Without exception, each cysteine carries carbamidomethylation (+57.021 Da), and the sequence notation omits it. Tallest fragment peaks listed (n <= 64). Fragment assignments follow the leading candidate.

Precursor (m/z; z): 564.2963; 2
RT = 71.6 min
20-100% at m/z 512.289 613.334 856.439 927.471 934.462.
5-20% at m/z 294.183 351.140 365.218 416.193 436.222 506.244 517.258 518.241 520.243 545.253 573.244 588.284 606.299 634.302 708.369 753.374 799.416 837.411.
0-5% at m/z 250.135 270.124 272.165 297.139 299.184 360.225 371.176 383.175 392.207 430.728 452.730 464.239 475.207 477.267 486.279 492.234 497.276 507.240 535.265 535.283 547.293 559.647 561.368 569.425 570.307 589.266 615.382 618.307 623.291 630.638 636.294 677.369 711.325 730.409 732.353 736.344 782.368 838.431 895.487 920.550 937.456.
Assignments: [(294.183, "y2"), (365.218, "y3"), (512.289, "y4"), (613.334, "y5"), (799.416, "y6"), (856.439, "y7"), (927.471, "y8"), (464.239, "y8 2+"), (272.165, "b3"), (838.431, "y7-H2O"), (416.193, "AGWT internal"), (506.244, "WTFA internal")]
First choice: SLAGWTFAFK (firm, 99%)
Modified residues: none | Molecular formula: C56H78N12O13 | Precursor error: -2.7 ppm | Precursor neutral mass: 1126.578 Da | Residues the ladder does not order: S1-L2, F9-K10

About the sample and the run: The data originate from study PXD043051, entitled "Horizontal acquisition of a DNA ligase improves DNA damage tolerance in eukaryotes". Biological source: Adineta vaga. Recorded for this sample: material: whole animal soluble protein extract. Protein digestion was performed with trypsin. The instrument used was timsTOF Pro.